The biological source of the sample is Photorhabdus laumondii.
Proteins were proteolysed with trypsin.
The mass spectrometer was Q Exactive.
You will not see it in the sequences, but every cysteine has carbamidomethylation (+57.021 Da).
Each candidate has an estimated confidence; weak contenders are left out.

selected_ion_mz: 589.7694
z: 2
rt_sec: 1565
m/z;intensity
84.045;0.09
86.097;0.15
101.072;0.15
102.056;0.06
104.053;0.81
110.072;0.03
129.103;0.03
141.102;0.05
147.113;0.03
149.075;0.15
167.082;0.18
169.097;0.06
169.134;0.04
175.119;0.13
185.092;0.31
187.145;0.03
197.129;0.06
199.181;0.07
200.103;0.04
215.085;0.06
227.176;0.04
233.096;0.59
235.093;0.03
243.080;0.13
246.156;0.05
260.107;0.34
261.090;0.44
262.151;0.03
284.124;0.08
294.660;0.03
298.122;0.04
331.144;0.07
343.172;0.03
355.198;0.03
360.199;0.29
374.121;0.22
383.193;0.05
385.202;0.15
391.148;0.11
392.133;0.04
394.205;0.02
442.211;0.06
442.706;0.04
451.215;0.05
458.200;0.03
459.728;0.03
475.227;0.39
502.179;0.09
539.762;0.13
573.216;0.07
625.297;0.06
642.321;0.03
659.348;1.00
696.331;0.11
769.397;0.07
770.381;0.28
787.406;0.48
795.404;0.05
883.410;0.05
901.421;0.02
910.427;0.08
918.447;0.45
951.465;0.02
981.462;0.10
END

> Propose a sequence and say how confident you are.
EMMQALDNAR, probability 0.99

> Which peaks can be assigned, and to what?
84.045 -> imm(E-H2O); 86.097 -> imm(L/I); 101.072 -> imm(Q); 102.056 -> a(1); 104.053 -> imm(M); 175.119 -> y(1); 200.103 -> int QA; 233.096 -> a(2); 243.080 -> b(2)-H2O; 246.156 -> y(2); 260.107 -> int MQ; 261.090 -> b(2); 294.660 -> y(5)^2; 331.144 -> int MQA; 343.172 -> y(3)-NH3; 360.199 -> y(3); 374.121 -> b(3)-H2O; 385.202 -> y(7)-H2O^2; 391.148 -> int MMQ; 392.133 -> b(3); 394.205 -> y(7)^2; 451.215 -> y(8)-NH3^2; 458.200 -> y(4)-NH3; 459.728 -> y(8)^2; 475.227 -> y(4); 502.179 -> b(4)-H2O; 573.216 -> b(5)-H2O; 642.321 -> y(6)-NH3; 659.348 -> y(6); 769.397 -> y(7)-H2O; 770.381 -> y(7)-NH3; 787.406 -> y(7); 901.421 -> y(8)-NH3; 918.447 -> y(8)

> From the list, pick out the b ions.
b2 and b3.

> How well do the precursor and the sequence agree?
Theoretical m/z 589.7683; mass error +1.9 ppm.

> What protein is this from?
1,4-dihydroxy-2-naphthoyl-CoA synthase (menB, A0A6L9JM58), residues 55 to 64.

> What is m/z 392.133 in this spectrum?
m/z 392.133 corresponds to b(3), i.e. the first 3 residues (EMM), charge 1+.